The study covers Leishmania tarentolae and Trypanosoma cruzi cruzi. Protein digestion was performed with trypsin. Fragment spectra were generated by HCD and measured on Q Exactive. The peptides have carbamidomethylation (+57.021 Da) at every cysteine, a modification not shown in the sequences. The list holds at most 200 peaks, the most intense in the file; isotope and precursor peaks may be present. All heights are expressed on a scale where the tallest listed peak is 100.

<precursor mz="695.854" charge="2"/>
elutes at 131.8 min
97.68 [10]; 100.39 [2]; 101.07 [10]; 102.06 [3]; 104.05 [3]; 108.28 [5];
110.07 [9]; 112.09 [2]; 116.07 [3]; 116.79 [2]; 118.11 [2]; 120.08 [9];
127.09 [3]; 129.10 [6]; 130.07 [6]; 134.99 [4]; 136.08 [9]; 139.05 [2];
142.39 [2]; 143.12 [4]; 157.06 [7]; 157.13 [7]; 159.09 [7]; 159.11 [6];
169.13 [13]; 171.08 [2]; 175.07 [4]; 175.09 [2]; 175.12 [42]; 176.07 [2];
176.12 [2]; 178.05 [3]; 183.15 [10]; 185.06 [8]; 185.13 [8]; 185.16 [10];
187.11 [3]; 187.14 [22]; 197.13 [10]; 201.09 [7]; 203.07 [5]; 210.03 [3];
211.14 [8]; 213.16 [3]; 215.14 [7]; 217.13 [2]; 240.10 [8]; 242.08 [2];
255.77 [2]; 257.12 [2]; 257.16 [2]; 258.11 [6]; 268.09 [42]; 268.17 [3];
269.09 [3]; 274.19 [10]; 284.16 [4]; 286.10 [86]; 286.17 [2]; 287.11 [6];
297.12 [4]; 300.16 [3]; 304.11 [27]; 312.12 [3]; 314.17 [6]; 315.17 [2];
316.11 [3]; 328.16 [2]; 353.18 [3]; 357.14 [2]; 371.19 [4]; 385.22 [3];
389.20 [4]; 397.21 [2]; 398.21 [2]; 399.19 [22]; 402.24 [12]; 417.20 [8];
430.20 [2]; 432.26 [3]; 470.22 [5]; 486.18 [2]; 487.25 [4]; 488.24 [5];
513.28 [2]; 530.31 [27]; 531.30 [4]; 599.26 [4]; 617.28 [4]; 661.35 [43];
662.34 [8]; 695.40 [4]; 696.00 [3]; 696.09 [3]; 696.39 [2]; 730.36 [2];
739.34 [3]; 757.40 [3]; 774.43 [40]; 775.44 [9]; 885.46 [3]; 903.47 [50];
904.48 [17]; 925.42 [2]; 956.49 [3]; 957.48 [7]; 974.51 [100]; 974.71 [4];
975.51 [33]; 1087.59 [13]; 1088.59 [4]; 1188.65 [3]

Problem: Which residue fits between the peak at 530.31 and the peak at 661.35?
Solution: It works out to 131.04, which fits methionine (M) (residue mass 131.04).

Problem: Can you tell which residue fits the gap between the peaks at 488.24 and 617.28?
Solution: Observed difference: 129.04. Matching residue: glutamate (E). Residue mass: 129.04.

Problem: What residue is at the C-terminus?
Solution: R (arginine).

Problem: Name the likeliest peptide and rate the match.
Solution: DSTIAELMQQVR 0.99

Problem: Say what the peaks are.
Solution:
mz,ion
101.07,imm. Q
102.06,imm. E
104.05,imm. M
112.09,imm. R-NH3
157.13,internal IA-CO
175.07,a2
175.12,y1
176.12,y1 iso1
185.06,b2-H2O
185.13,internal IA
187.14,internal TI-CO
197.13,internal TI-H2O
201.09,internal AE
203.07,b2
215.14,internal TI
257.12,internal QQ
257.16,y2-NH3
268.17,internal TIA-H2O
274.19,y2
286.10,b3-H2O
286.17,internal TIA
287.11,b3-H2O iso1
304.11,b3
314.17,internal IAE
315.17,internal IAE iso1
385.22,y3-NH3
389.20,a4
399.19,b4-H2O
402.24,y3
417.20,b4
470.22,b5-H2O
488.24,b5
513.28,y4-NH3
530.31,y4
531.30,y4 iso1
599.26,b6-H2O
617.28,b6
661.35,y5
662.34,y5 iso1
730.36,b7
757.40,y6-NH3
774.43,y6
775.44,y6 iso1
885.46,y7-H2O
903.47,y7
904.48,y7 iso1
957.48,y8-NH3
974.51,y8
975.51,y8 iso1
1087.59,y9
1088.59,y9 iso1
1188.65,y10